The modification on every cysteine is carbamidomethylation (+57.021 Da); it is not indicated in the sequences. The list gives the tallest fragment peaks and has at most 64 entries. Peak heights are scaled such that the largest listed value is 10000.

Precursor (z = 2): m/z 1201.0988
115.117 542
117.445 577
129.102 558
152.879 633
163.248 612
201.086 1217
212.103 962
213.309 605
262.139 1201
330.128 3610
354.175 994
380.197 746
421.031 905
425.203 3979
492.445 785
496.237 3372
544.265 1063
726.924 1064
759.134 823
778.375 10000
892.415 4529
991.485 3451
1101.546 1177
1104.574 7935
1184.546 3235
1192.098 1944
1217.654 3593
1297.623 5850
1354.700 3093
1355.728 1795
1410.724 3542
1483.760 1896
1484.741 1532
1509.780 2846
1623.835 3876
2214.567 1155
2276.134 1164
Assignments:
129.102 → y1-H2O
201.086 → b2
212.103 → int(NP)
262.139 → y2
330.128 → b3
354.175 → int(PNAA)
425.203 → y3
496.237 → y4
544.265 → b5
778.375 → y7
892.415 → y8
991.485 → y9
1104.574 → y10
1184.546 → b11
1192.098 → precursor-H2O²⁺
1217.654 → y11
1297.623 → b12
1354.700 → y12
1410.724 → b13
1483.760 → y13
1509.780 → b14
1623.835 → b15
First choice: AEELTSTSVEHIIVNPNAAYDK
Estimated confidence: high
Chemical formula: C104H165N27O38; Explained intensity: 84%; Protein: Dynactin subunit 2 (DCTN2, Q13561); Location: 35-56; Species: Homo sapiens; Observed mass: 2400.183 Da; Order not shown by the fragments: A1-E2, L4-T5, S6-V9, P16-A18, D21-K22

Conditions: Species of origin: Homo sapiens. Fragmentation type: HCD.